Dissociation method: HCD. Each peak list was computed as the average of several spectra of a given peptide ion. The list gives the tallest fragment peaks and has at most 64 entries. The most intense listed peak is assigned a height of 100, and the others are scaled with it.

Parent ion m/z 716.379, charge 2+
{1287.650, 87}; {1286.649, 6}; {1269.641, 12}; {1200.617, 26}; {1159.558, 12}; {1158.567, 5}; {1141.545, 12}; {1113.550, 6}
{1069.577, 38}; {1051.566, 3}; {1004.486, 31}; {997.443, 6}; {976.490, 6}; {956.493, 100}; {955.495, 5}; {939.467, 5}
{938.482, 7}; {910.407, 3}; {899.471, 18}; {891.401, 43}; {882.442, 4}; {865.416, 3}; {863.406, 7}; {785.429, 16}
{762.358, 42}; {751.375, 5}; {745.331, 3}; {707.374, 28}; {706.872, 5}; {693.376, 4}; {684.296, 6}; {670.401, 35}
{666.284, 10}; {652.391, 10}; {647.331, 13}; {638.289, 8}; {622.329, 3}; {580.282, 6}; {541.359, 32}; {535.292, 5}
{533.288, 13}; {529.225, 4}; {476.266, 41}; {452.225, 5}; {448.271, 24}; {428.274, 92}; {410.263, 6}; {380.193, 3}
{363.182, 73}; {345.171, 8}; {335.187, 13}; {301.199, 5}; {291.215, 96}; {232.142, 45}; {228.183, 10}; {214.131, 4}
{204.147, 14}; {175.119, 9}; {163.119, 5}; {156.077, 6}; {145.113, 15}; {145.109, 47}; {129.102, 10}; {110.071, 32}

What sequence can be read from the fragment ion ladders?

Taking the precursor at m/z 716.379 with its charge of 2+, we get a neutral mass of 1430.743 Da.

y series, read from the C-terminus, starting from water plus a proton (19.018):
y1 291.215: +272.197 = K(+144.10)
y2 428.274: +137.059 = H
y3 541.359: +113.085 = L/I
y4 670.401: +129.042 = E
y5 785.429: +115.028 = D
y6 899.471: +114.042 = N
y7 956.493: +57.022 = G
y8 1069.577: +113.084 = L/I
y9 1200.617: +131.040 = M
The gap from the last y ion to the whole peptide (MH+) is 231.13, which corresponds to S with the terminal +144.10

b-ion series, N-terminus onward, starting at 1.007 (a proton):
b1 232.142: +231.135 = S with the terminal +144.10
b2 363.182: +131.040 = M
b3 476.266: +113.084 = L/I
b4 533.288: +57.022 = G
b5 647.331: +114.043 = N
b6 762.358: +115.027 = D
b7 891.401: +129.043 = E
b8 1004.486: +113.085 = L/I
b9 1141.545: +137.059 = H
Going from the last b ion to the whole peptide (MH+ minus water): 272.20 = K(+144.10)

The assignment is (+144.10)-SMIGNDELHK(+144.10), and calculation gives its mass as 1430.743 Da. The mass differences alone cannot distinguish L from I.

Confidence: secure, 99%
What each peak is: y7 (956.493), y1 (291.215), y2 (428.274), b2 (363.182), tag ion (145.109), b1 (232.142), b7 (891.401), b6 (762.358), b3 (476.266), y8 (1069.577), y4 (670.401), y3 (541.359), immonium H (110.071), b8 (1004.486), parent-H2O^2+ (707.374), y9 (1200.617), a3 (448.271), y6 (899.471), y5 (785.429), a1 (204.147), b4 (533.288), a2 (335.187), b5 (647.331), b9 (1141.545), y4-H2O (652.391), b2-H2O (345.171), a7 (863.406), y7-H2O (938.482), a9 (1113.550), a8 (976.490), y2-H2O (410.263), y8^2+ (535.292), y7-NH3 (939.467), y6-NH3 (882.442), b6-NH3 (745.331), internal ELH (380.193), y8-H2O (1051.566)